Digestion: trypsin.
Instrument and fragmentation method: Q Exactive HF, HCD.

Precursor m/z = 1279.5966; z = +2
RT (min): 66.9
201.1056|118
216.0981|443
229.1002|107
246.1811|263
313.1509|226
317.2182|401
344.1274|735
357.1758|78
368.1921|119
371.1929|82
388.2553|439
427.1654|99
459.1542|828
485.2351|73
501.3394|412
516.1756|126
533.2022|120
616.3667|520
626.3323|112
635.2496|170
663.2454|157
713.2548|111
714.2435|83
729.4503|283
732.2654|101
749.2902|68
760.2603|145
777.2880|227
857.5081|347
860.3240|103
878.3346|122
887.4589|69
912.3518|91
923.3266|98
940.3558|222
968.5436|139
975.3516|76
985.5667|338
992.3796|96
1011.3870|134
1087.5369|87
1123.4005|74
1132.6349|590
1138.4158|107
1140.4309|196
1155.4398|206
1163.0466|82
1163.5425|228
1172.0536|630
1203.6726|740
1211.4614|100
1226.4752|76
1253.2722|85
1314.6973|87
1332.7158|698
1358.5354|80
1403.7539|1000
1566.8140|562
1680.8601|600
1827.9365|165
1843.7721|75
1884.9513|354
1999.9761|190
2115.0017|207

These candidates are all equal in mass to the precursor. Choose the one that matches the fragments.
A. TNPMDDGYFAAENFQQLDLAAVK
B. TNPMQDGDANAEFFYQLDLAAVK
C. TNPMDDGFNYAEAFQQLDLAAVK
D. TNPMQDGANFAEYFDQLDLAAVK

Selected: C, TNPMDDGFNYAEAFQQLDLAAVK.

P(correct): 0.99
Ions assigned:
int(PM-CO)	201.1056
b(2)	216.0981
int(PM)	229.1002
y(2)	246.1811
b(3)	313.1509
y(3)	317.2182
int(PMD)	344.1274
int(QLD)	357.1758
int(DLAA)	371.1929
y(4)	388.2553
b(4)-NH3	427.1654
int(PMDD)	459.1542
int(QQLD)	485.2351
y(5)	501.3394
int(PMDDG)	516.1756
y(6)	616.3667
int(PMDDGF)	663.2454
b(7)-H2O	713.2548
b(7)-NH3	714.2435
y(7)	729.4503
y(8)	857.5081
b(8)-H2O	860.3240
b(8)	878.3346
y(9)-NH3	968.5436
b(9)-NH3	975.3516
y(9)	985.5667
b(9)	992.3796
y(10)	1132.6349
b(10)-NH3	1138.4158
b(10)	1155.4398
y(21)-H2O++	1163.0466
y(21)-NH3++	1163.5425
y(21)++	1172.0536
y(11)	1203.6726
b(11)	1226.4752
y(12)-H2O	1314.6973
y(12)	1332.7158
y(13)	1403.7539
y(14)	1566.8140
y(15)	1680.8601
y(16)	1827.9365
y(17)	1884.9513
y(18)	1999.9761
y(19)	2115.0017